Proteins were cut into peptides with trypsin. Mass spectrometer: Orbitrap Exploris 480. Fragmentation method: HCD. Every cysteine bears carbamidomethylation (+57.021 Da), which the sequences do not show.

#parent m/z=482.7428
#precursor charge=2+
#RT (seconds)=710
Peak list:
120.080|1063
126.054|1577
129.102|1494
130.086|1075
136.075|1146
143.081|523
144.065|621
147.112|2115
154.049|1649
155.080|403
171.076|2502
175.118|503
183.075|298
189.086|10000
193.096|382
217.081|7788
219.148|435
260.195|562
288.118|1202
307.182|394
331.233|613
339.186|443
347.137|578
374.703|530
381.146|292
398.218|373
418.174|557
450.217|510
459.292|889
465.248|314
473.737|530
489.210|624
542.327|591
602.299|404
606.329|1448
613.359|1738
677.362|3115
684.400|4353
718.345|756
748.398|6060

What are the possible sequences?
SEAAM(+15.99)QALK
P(correct): 99%

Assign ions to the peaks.
- y1+, 147.11
- y2+, 260.20
- y3+, 331.23
- y4+, 459.29
- y5+, 606.33
- y6+, 677.36
- y6++, 339.19
- y7+, 748.40
- y7++, 374.70
- b2+, 217.08
- b3+, 288.12
- y1-H2O+, 129.10
- y1-NH3+, 130.09
- y5-CH4SO+, 542.33
- y7-CH4SO+, 684.40
- a2+, 189.09
- precursor-H2O++, 473.74
- int(AA), 143.08
- int(AM(+15.99)Q), 347.14
- int(AAM(+15.99)Q), 418.17

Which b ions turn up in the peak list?
b2 and b3.

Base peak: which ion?
The peak at m/z 189.086 belongs to a2+, i.e. the first 2 residues (SE), charge 1+, minus CO.

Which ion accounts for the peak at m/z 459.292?
The peak at m/z 459.292 is the ion y4+, which here means the last 4 residues (QALK), charge 1+.